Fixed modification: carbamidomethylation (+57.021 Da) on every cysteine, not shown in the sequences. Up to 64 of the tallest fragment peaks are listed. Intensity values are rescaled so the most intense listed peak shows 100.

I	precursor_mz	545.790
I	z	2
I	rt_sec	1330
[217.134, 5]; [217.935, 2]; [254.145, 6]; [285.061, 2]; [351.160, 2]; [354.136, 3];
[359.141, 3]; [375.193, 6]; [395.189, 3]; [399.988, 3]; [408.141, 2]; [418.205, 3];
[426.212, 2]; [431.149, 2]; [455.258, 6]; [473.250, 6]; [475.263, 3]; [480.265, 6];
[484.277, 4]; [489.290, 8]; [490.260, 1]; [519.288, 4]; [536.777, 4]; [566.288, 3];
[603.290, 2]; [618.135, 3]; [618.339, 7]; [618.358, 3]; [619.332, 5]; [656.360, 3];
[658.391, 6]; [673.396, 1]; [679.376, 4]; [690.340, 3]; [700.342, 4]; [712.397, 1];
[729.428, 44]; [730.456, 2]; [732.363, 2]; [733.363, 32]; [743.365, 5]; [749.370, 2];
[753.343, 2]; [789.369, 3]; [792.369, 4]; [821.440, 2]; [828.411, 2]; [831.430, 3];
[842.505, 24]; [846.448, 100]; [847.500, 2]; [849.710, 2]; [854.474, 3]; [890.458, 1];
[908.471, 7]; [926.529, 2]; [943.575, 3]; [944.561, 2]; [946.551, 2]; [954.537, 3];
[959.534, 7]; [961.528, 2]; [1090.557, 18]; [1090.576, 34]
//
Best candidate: MILDEWKR - secure
Modified residues: none | Calculated monoisotopic mass: 1089.5641 Da | Backbone bonds with an ion: 5 of 7 | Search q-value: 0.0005 | Residues whose order the peaks leave open: W6-R8
Peak identities: {"217.134": "a2", "473.250": "b4", "480.265": "y7++", "489.290": "y3", "536.777": "p-H2O++", "618.339": "y4", "733.363": "y5", "846.448": "y6", "959.534": "y7", "1090.576": "p"}

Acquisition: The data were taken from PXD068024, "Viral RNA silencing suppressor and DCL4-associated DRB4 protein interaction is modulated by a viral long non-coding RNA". Source organism: Nicotiana benthamiana. Sample conditions: material: leaf; treatment: TurboID-EYFP-p14 (bait); extract: streptavidin enrichment of biotinylated proteins; dose: 200 µM biotin; time: 40 h post-infiltration plus 6 h biotin; method: timsTOF Pro 2, DDA. The proteins underwent trypsin digestion.